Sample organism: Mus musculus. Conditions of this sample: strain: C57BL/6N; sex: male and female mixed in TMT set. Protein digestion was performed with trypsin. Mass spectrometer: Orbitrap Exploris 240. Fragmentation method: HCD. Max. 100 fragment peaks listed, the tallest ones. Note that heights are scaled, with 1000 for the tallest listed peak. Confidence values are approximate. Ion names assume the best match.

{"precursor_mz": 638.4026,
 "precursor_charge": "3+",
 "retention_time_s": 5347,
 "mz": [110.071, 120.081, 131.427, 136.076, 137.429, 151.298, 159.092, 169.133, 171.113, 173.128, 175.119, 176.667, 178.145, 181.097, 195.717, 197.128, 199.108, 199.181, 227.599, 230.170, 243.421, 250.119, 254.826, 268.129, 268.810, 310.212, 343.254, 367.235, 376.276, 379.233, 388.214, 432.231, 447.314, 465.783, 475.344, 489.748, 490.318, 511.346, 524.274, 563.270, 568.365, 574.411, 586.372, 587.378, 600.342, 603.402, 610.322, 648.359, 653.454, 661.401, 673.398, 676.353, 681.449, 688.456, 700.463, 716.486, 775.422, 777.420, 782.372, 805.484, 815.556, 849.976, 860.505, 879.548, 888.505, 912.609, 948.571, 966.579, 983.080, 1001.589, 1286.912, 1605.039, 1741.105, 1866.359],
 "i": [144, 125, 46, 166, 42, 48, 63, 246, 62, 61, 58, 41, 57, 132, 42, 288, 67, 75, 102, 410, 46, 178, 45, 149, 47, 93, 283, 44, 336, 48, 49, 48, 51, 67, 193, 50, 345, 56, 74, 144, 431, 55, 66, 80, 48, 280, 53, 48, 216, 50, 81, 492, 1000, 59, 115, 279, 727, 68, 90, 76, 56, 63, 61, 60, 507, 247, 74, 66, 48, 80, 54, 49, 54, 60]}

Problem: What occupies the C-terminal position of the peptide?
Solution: K, lysine.

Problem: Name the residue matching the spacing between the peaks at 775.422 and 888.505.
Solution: With a residue mass of 113.084, leucine or isoleucine (L/I) matches the gap of 113.083.

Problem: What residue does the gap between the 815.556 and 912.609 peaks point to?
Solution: Gap 97.053: proline (P), residue mass 97.053.

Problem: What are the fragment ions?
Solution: 376.28 -> y1 +K[TMT6plex]; 490.32 -> y2 +N; 603.40 -> y3 +L; 716.49 -> y4 +L; 815.56 -> y5 +V; 912.61 -> y6 +P; 432.23 -> b2 +[TMT6plex]-DS; 563.27 -> b3 +M; 676.35 -> b4 +L; 775.42 -> b5 +V; 888.51 -> b6 +L; 1001.59 -> b7 +L; 586.37 -> y3-17; 648.36 -> a4; 860.51 -> a6; 310.21 -> int. LPV; 230.17 -> whole tag

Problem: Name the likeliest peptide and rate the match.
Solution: [TMT6plex]-DSMLVLLPVLLNK[TMT6plex]
Probability: 99%
Next best: -